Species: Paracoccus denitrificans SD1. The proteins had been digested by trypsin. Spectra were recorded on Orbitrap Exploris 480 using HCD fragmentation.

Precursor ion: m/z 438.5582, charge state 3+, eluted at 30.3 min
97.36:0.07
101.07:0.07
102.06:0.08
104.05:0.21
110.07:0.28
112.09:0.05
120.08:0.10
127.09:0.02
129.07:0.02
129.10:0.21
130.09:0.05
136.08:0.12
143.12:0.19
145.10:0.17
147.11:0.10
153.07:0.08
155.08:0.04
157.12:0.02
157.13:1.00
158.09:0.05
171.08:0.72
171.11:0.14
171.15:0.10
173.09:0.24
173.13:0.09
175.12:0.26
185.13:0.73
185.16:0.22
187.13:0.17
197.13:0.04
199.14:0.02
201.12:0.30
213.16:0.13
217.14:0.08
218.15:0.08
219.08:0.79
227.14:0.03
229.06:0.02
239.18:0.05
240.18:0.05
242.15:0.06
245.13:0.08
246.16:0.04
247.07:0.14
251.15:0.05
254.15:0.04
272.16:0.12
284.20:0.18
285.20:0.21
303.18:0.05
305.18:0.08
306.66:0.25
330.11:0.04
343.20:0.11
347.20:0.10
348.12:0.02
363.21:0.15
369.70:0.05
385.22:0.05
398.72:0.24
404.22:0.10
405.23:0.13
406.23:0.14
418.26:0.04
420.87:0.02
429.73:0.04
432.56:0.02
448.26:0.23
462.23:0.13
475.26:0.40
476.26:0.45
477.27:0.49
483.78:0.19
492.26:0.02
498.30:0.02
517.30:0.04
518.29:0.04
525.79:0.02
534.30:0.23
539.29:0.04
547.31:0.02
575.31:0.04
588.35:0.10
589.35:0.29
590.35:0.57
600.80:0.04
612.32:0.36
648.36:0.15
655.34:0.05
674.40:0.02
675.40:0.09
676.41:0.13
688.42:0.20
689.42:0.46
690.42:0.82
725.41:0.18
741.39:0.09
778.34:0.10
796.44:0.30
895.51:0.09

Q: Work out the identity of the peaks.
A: 175.12: y1, 246.16: y2, 347.20: y3, 475.26: y4, 612.32: y5, 306.66: y5++, 725.41: y6, 363.21: y6++, 796.44: y7, 398.72: y7++, 895.51: y8, 448.26: y8++, 483.78: y9++, 534.30: y10++, 247.07: b2, 348.12: b3, 158.09: y1-NH3, 525.79: y10-NH3++, 229.06: b2-H2O, 330.11: b3-H2O, 219.08: a2, 432.56: precursor-H2O+++, 242.15: internal-AVA, 254.15: internal-TAV-H2O, 272.16: internal-TAV, 284.20: internal-VAL, 343.20: internal-TAVA, 101.07: immonium Q, 104.05: immonium M, 110.07: immonium H, 112.09: immonium R-NH3

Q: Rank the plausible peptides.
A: DMTAVALHQTAR - 0.99
Probable co-eluting peptide: RVEINELSAER, charge 3, m/z 439.24; its peaks: 385.22: b3, 462.23: y4, 498.30: b4, 575.31: y5, 741.39: b6